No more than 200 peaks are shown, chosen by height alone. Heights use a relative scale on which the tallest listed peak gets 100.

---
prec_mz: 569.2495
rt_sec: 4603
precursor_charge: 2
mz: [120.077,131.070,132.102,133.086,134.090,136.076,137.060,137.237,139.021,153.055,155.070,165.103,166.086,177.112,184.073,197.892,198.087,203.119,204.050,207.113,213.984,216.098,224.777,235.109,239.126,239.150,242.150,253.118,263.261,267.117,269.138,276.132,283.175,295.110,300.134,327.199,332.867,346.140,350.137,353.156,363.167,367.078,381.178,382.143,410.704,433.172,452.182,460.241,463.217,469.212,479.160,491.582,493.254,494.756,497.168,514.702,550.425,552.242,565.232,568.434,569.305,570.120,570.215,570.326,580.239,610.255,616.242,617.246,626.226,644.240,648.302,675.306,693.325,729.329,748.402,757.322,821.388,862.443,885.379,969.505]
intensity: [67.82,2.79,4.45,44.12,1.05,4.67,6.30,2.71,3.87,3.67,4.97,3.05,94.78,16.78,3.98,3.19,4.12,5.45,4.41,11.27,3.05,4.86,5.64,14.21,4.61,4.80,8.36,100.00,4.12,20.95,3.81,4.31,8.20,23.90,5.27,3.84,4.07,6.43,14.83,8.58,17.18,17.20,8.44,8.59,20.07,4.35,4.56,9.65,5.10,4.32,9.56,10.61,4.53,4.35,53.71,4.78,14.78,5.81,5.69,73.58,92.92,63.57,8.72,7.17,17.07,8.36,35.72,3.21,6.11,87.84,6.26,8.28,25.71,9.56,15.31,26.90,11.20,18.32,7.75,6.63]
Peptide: M[Oxidation]FSDFLQSF (prob. 0.99)
Modifications: oxidation on M1; Elemental formula: C53H72N10O16S; Precursor mass error: -0.4 ppm; Matched intensity: 48%; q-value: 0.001; Protein's organism: Homo sapiens; Order taken from the database: M1-F2
Peak identities: 166.09 [y1+], 198.09 [int. QS-H2O], 216.10 [int. QS], 235.11 [y2-H2O+], 242.15 [int. LQ], 253.12 [y2+], 267.12 [a2+], 295.11 [b2+], 350.14 [int. FSD], 363.17 [y3-H2O+], 381.18 [y3+], 382.14 [b3+], 433.17 [b4-CH4SO+], 463.22 [int. SDFL], 479.16 [b4-H2O+], 497.17 [b4+], 580.24 [b5-CH4SO+], 616.24 [a5+], 617.25 [a5+ isotope], 626.23 [b5-H2O+], 644.24 [b5+], 693.33 [b6-CH4SO+], 729.33 [a6+], 757.32 [b6+], 821.39 [b7-CH4SO+], 885.38 [b7+]

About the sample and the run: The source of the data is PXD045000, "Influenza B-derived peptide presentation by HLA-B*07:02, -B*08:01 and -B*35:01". Species sampled: Homo sapiens. Conditions of this sample: strain: C1R.B*07:02; material: B-lymphoblastoid cells; genotype: transfected with HLA-B*07:02; treatment: uninfected; extract: HLA class I peptides immunopurified with W6/32 antibody; fraction: pool 4. Enzyme field: none; sample not digested. Mass spectrometer used: Q Exactive.